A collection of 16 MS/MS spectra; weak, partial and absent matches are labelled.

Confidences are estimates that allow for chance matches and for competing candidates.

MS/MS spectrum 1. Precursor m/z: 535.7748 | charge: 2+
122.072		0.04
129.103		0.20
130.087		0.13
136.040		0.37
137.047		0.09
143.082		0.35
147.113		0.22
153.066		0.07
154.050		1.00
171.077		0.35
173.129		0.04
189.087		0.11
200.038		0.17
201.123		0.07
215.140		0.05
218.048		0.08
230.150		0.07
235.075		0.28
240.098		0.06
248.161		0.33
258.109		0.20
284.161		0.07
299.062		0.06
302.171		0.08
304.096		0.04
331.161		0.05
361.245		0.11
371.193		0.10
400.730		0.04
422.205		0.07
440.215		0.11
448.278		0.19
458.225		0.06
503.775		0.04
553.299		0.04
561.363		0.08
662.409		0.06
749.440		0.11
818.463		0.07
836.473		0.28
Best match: SM(ox)SSTLSLTK
Probability: 0.99
Backbone bonds with an ion: 8 of 9
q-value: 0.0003
Fragment assignments: 129.10 y1-H2O, 130.09 y1-NH3, 147.11 y1, 171.08 b2-CH4SO, 230.15 y2-H2O, 235.08 b2, 248.16 y2, 258.11 b3-CH4SO, 284.16 internal-STL-H2O, 302.17 internal-STL, 304.10 b3-H2O, 361.25 y3, 448.28 y4, 503.78 parent-CH4SO(2+), 561.36 y5, 662.41 y6, 749.44 y7, 818.46 y8-H2O, 836.47 y8

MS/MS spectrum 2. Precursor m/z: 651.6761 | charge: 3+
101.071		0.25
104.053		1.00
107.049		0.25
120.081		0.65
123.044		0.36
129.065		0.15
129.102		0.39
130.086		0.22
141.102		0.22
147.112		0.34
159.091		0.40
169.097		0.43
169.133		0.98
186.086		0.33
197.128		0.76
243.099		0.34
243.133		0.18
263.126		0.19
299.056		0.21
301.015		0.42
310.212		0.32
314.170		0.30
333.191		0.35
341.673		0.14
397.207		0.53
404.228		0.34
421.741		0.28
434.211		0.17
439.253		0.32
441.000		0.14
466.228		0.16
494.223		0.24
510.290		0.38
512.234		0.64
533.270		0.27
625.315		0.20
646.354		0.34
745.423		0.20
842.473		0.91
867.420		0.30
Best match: PALDDLGQGLMPVLEAWK
Probability: 0.99
Backbone bonds with an ion: 12 of 17
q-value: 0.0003
Fragment assignments: 101.07 imm Q, 104.05 imm M, 129.10 y1-H2O, 130.09 y1-NH3, 141.10 a2, 147.11 y1, 159.09 imm W, 169.10 b2, 169.13 internal-PV-CO, 186.09 internal-GQ, 197.13 internal-PV, 243.13 internal-LE, 310.21 internal-PVL, 314.17 internal-LEA, 333.19 y2, 397.21 b4, 404.23 y3, 421.74 y7(2+), 439.25 internal-PVLE, 494.22 b5-H2O, 510.29 internal-PVLEA, 512.23 b5, 533.27 y4, 625.32 b6, 646.35 y5, 745.42 y6, 842.47 y7, 867.42 b9

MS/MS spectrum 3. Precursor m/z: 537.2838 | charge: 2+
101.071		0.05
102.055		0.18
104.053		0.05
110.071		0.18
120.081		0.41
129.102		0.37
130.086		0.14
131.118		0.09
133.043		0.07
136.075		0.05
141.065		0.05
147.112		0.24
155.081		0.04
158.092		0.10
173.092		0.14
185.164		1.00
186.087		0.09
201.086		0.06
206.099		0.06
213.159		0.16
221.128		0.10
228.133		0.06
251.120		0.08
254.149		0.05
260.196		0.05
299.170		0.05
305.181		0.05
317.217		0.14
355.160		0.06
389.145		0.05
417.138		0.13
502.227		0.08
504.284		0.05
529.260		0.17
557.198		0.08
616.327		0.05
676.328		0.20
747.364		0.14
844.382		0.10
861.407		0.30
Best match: VINAFDD(-h2o)GLK
Probability: 0.45
Other candidates: VINAFD(-h2o)DGLK 0.45
Too few site-determining ions to place the modification firmly.
Fragment assignments (top candidate): 120.08 imm F, 129.10 y1-H2O, 130.09 y1-NH3, 147.11 y1, 158.09 internal-NA-CO, 185.16 a2, 186.09 internal-NA, 213.16 b2, 228.13 internal-IN, 260.20 y2, 299.17 internal-INA, 317.22 y3, 417.14 internal-FDD(-h2o)G, 529.26 y5, 676.33 y6, 747.36 y7, 844.38 y8-NH3, 861.41 y8

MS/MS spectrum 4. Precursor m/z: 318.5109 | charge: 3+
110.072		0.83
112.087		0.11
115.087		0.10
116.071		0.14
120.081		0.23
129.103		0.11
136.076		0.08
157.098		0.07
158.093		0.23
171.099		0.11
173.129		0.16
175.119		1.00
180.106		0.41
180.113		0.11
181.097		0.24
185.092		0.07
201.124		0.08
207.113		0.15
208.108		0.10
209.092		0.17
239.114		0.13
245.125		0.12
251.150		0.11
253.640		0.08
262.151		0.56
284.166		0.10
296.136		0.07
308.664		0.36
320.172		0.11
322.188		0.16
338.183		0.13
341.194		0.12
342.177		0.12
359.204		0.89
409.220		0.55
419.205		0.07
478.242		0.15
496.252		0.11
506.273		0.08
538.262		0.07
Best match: SLHTGVPSR
Probability: 0.99
Backbone bonds with an ion: 6 of 8
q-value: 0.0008
Fragment assignments: 110.07 imm H, 112.09 imm R-NH3, 129.10 internal-GV-CO, 157.10 internal-GV, 158.09 y1-NH3, 171.10 y3-H2O(2+), 173.13 a2, 175.12 y1, 180.11 y3(2+), 185.09 internal-PS, 201.12 b2, 239.11 internal-HT, 245.13 y2-NH3, 251.15 internal-LH, 262.15 y2, 296.14 internal-HTG, 320.17 b3-H2O, 338.18 b3, 341.19 y3-H2O, 342.18 y3-NH3, 359.20 y3, 409.22 internal-LHTG, 478.24 b5-H2O, 496.25 b5

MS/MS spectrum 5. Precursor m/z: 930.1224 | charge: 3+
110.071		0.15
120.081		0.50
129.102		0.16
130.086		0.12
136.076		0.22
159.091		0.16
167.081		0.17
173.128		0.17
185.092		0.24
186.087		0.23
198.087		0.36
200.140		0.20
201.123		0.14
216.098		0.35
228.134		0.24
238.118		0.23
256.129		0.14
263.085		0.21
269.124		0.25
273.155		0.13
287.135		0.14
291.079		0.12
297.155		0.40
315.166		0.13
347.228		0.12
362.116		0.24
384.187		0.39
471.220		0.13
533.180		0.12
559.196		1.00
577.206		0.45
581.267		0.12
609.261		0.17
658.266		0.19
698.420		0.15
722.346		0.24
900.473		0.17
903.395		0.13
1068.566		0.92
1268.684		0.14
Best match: C(pyrocam)FANTVNLSFPSAQSLPASDTHLTVK
Probability: 0.40
Other candidates: something else 0.60
Fragment assignments: 110.07 imm H, 120.08 imm F, 129.10 y1-H2O, 130.09 y1-NH3, 167.08 internal-PS-H2O, 173.13 internal-TV-CO, 185.09 internal-PS, 186.09 internal-AN, 198.09 internal-NT-H2O, 200.14 internal-NL-CO, 201.12 internal-TV, 216.10 internal-NT, 228.13 internal-NL, 238.12 internal-PSA-H2O, 256.13 internal-PSA, 263.09 a2, 269.12 internal-ANT-H2O, 287.14 internal-ANT, 291.08 b2, 297.16 internal-NTV-H2O, 315.17 internal-NTV, 347.23 y3, 362.12 b3, 384.19 internal-PSAQ, 471.22 internal-PSAQS, 559.20 b5-H2O, 577.21 b5, 609.26 internal-PASDTH, 658.27 b6-H2O, 698.42 y6, 900.47 y8, 903.40 b8, 1068.57 y10, 1268.68 y12

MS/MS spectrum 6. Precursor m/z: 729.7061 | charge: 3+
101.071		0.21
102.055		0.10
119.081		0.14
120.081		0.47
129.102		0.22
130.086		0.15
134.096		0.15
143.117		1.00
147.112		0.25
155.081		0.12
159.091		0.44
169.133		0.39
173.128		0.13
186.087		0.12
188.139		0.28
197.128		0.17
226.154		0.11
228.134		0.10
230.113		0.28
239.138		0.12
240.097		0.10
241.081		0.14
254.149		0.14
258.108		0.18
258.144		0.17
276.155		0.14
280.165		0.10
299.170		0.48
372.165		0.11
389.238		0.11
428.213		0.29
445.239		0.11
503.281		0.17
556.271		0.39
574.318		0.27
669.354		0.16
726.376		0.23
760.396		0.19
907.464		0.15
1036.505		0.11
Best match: (cam)-LQEQLGPVTQEFWANLEK
Probability: 0.75
Other candidates: something else 0.25
Fragment assignments: 101.07 imm Q, 102.06 imm E, 120.08 imm F, 129.10 y1-H2O, 130.09 y1-NH3, 143.12 a1, 147.11 y1, 155.08 internal-GP, 159.09 imm W, 169.13 internal-PV-CO, 186.09 internal-AN, 197.13 internal-PV, 228.13 internal-NL, 230.11 internal-TQ, 240.10 internal-QE-H2O, 254.15 internal-GPV, 258.11 internal-QE, 258.14 y2-H2O, 276.16 y2, 299.17 b2, 372.17 internal-WAN, 389.24 y3, 428.21 b3, 503.28 y4, 556.27 b4, 574.32 y5, 669.35 b5, 726.38 b6, 760.40 y6, 907.46 y7, 1036.51 y8

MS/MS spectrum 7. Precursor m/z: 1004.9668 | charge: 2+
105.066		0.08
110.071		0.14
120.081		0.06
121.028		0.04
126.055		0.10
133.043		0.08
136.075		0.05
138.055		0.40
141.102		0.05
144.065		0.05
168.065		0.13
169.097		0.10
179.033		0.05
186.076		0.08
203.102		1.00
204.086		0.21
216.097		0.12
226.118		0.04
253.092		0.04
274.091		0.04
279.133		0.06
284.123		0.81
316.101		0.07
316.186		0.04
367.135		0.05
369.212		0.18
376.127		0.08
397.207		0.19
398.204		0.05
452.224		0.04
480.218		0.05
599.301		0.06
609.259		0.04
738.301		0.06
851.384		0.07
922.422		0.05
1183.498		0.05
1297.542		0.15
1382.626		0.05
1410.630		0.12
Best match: SQC(cam)LAEIEHDNIPADLPS
Probability: 0.90
Backbone bonds with an ion: 7 of 17
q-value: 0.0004
Fragment assignments: 110.07 imm H, 133.04 imm C(cam), 203.10 y2, 216.10 b2, 284.12 internal-PAD, 316.19 y3, 367.14 internal-HDN, 376.13 b3, 397.21 internal-IPAD, 480.22 internal-HDNI, 599.30 y6, 1183.50 b10, 1297.54 b11, 1382.63 a12, 1410.63 b12

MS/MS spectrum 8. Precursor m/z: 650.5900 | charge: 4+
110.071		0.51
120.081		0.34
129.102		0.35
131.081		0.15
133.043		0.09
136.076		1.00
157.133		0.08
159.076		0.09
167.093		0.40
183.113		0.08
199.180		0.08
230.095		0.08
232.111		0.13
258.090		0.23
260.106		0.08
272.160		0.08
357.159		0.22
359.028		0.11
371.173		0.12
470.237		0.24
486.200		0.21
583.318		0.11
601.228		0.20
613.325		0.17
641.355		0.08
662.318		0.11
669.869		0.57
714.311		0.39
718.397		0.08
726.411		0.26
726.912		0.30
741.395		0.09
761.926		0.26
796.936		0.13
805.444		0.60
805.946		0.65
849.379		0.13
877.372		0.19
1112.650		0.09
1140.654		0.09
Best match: LPC(cam)VEDYLSAILNRLC(cam)VLH(cam)EK
Probability: 0.55
Other candidates: LPC(cam)VEDYLSAILNRLC(cam)VLHE(cam)K 0.20; something else 0.25
Too few site-determining ions to place the modification firmly.
Fragment assignments (top candidate): 110.07 imm H, 129.10 y1-H2O, 131.08 internal-SA-CO, 133.04 imm C(cam), 136.08 imm Y, 159.08 internal-SA, 230.10 internal-PC(cam)-CO, 232.11 internal-C(cam)V-CO, 258.09 internal-PC(cam), 260.11 internal-C(cam)V, 272.16 internal-LSA, 357.16 internal-PC(cam)V, 371.17 b3, 470.24 b4, 486.20 internal-PC(cam)VE, 583.32 y4, 601.23 internal-PC(cam)VED, 613.33 y9(2+), 669.87 y10(2+), 714.31 b6, 726.41 y11(2+), 726.91 y11(2+)+i, 761.93 y12(2+), 796.94 y13-NH3(2+), 805.44 y13(2+), 805.95 y13(2+)+i, 849.38 a7, 877.37 b7

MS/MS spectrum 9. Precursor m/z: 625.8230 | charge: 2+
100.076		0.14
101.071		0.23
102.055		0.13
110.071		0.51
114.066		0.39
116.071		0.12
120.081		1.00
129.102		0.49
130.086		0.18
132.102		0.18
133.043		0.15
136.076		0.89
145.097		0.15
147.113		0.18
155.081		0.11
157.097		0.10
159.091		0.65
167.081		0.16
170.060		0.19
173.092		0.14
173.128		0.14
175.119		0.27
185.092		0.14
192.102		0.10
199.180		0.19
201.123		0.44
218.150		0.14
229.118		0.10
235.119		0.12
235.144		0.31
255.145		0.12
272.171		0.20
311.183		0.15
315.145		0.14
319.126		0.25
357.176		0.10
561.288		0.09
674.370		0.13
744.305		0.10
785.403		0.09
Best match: VYWQIVDEAK
Probability: 0.80
Other candidates: something else 0.20
Fragment assignments: 101.07 imm Q, 102.06 imm E, 129.10 y1-H2O, 130.09 y1-NH3, 136.08 imm Y, 147.11 y1, 159.09 imm W, 201.12 y2-NH3, 218.15 y2, 235.14 a2, 561.29 y5, 674.37 y6, 785.40 y7-NH3

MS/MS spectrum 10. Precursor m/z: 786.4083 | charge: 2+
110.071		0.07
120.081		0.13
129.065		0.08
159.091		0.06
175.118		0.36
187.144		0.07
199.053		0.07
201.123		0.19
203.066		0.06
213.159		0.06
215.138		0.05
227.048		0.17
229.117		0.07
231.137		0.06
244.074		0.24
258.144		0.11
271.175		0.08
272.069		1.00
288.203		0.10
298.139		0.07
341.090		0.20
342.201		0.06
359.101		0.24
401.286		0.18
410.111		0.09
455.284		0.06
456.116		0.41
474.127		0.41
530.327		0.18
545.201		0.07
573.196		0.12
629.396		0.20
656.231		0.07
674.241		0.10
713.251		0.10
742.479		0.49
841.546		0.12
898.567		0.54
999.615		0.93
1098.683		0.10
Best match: C(cam)Q(-nh3)SDVTGVIVELLR
Probability: 0.75
Other candidates: something else 0.25
Fragment assignments: 175.12 y1, 201.12 internal-VT, 203.07 internal-SD, 213.16 internal-VI, 229.12 internal-VE, 244.07 a2, 258.14 internal-VTG, 271.18 y2-NH3, 272.07 b2, 288.20 y2, 341.09 b3-H2O, 342.20 internal-IVE, 359.10 b3, 401.29 y3, 455.28 internal-IVEL, 456.12 b4-H2O, 474.13 b4, 530.33 y4, 545.20 a5, 573.20 b5, 629.40 y5, 656.23 b6-H2O, 674.24 b6, 713.25 b7-H2O, 742.48 y6, 841.55 y7, 898.57 y8, 999.62 y9, 1098.68 y10

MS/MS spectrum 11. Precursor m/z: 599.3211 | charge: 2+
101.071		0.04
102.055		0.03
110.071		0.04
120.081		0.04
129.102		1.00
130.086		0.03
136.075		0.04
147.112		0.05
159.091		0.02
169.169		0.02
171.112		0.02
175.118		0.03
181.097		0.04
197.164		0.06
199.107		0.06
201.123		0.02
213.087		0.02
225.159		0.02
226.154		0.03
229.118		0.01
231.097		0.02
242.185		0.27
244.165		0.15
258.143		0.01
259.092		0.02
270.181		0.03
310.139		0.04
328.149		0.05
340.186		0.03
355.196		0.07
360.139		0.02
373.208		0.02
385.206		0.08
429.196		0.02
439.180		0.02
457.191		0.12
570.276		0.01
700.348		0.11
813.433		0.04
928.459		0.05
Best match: (cam)-VIDLPTEEPK
Probability: 0.75
Other candidates: something else 0.25
Fragment assignments: 102.06 imm E, 129.10 a1, 130.09 y1-NH3, 147.11 y1, 171.11 internal-PT-CO, 181.10 internal-PT-H2O, 199.11 internal-PT, 201.12 internal-ID-CO, 213.09 internal-TE-H2O, 226.15 y2-H2O, 229.12 internal-ID, 231.10 internal-TE, 242.19 a2, 244.17 y2, 259.09 internal-EE, 270.18 b2, 310.14 internal-PTE-H2O, 328.15 internal-PTE, 355.20 y3-H2O, 360.14 internal-TEE, 373.21 y3, 385.21 b3, 457.19 internal-PTEE, 700.35 y6, 813.43 y7, 928.46 y8

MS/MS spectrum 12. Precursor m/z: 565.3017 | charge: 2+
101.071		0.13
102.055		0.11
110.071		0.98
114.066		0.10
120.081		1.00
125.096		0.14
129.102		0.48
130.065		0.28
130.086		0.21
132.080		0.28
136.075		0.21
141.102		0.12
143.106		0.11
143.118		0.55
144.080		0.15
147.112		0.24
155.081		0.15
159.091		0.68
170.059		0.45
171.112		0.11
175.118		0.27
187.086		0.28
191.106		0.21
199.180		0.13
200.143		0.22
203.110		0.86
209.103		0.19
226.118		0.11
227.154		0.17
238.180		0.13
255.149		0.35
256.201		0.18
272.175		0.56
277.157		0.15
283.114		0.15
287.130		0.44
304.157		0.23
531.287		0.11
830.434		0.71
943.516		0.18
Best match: WIGLEENLR
Probability: 0.85
Other candidates: something else 0.15
Backbone bonds with an ion: 4 of 8
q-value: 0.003
Fragment assignments: 102.06 imm E, 159.09 imm W, 175.12 y1, 272.18 a2, 531.29 y4, 830.43 y7, 943.52 y8

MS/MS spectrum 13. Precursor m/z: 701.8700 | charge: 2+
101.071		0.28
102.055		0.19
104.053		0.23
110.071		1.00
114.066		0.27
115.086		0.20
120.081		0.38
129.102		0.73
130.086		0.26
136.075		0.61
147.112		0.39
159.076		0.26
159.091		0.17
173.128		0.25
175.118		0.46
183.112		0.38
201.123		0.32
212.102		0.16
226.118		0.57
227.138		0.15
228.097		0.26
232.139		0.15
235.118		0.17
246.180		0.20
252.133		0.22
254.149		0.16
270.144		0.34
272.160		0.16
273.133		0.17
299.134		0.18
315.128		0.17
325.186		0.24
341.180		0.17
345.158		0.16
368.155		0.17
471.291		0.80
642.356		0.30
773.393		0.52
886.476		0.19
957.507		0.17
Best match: LSSASAIMGNPQVK
Probability: 0.99
Backbone bonds with an ion: 8 of 13
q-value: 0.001
Fragment assignments: 101.07 imm Q, 104.05 imm M, 129.10 y1-H2O, 130.09 y1-NH3, 147.11 y1, 173.13 a2, 183.11 b2-H2O, 201.12 b2, 246.18 y2, 254.15 internal-SAI-H2O, 270.14 b3-H2O, 272.16 internal-SAI, 325.19 internal-PQV, 341.18 b4-H2O, 471.29 y4, 642.36 y6, 773.39 y7, 886.48 y8, 957.51 y9

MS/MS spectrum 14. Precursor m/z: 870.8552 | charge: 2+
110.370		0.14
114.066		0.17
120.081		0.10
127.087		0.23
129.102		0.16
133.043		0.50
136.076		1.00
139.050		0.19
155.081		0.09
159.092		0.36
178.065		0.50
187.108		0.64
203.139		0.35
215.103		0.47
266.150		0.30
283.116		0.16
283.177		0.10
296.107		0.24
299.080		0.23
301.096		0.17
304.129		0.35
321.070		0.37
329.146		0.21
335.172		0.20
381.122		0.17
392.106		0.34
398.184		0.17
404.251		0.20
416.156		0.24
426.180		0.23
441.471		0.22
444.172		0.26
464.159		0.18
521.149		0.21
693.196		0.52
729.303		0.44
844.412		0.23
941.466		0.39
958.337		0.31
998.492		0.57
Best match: C(cam)C(cam)AEGDPPAC(cam)YGTVLA
Probability: 0.90
Backbone bonds with an ion: 6 of 15
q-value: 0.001
Fragment assignments: 133.04 a1, 136.08 imm Y, 203.14 y2, 266.15 internal-PPA, 321.07 b2, 381.12 internal-C(cam)YG, 392.11 b3, 426.18 internal-PPAC(cam), 521.15 b4, 693.20 b6, 958.34 b9

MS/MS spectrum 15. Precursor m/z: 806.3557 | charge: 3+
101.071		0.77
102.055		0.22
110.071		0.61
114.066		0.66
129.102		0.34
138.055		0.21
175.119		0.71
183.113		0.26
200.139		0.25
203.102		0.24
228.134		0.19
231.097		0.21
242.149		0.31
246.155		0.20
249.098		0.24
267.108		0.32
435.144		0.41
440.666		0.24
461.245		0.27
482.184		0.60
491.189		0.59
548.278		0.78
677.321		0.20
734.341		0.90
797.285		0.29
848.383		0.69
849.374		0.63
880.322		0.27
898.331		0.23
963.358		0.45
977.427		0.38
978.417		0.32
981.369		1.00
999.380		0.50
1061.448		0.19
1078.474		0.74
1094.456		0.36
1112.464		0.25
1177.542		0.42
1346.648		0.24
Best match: C(cam)PH(cam)TEDTTIQVTENGESSQAR
Probability: 0.40
Other candidates: (cam)-C(cam)PHTEDTTIQVTENGESSQAR 0.15; C(cam)PHTE(cam)DTTIQVTENGESSQAR 0.05; C(cam)PHTED(cam)TTIQVTENGESSQAR 0.05; something else 0.35
Too few site-determining ions to place the modification firmly.
Fragment assignments (top candidate): 101.07 imm Q, 102.06 imm E, 110.07 imm H, 175.12 y1, 200.14 internal-QV-CO, 203.10 internal-TT, 228.13 internal-QV, 231.10 internal-TE, 242.15 internal-IQ, 246.16 y2, 440.67 b7-H2O(2+), 461.25 y4, 491.19 b8-H2O(2+), 548.28 y5, 677.32 y6, 734.34 y7, 797.29 b6, 848.38 y8, 880.32 b7-H2O, 898.33 b7, 977.43 y9, 981.37 b8-H2O, 999.38 b8, 1061.45 y10-NH3, 1078.47 y10, 1094.46 b9-H2O, 1112.46 b9, 1177.54 y11

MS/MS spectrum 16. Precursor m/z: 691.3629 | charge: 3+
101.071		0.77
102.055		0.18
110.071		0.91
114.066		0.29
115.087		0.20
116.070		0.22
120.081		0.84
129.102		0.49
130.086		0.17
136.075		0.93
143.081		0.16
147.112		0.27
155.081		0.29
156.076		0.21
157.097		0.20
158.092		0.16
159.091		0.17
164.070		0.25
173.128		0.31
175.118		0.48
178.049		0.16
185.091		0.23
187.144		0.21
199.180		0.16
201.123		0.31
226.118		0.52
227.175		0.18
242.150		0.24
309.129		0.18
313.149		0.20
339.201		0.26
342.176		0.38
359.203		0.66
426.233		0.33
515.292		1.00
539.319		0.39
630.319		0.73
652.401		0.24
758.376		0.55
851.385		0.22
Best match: SPQLLIYNANSLQN(deam)GVPSR
Probability: 0.99
Backbone bonds with an ion: 10 of 18
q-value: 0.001
Fragment assignments: 101.07 imm Q, 136.08 imm Y, 157.10 a2, 158.09 y1-NH3, 173.13 internal-SL-CO, 175.12 y1, 185.09 b2, 199.18 internal-LL-CO, 201.12 internal-SL, 226.12 internal-PQ, 227.18 internal-LL, 242.15 internal-QL, 313.15 b3, 339.20 internal-PQL, 342.18 y3-NH3, 359.20 y3, 426.23 b4, 515.29 y5, 539.32 b5, 630.32 y6, 652.40 b6, 758.38 y7

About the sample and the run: Organism(s): Rattus norvegicus. Protease for the digest: trypsin.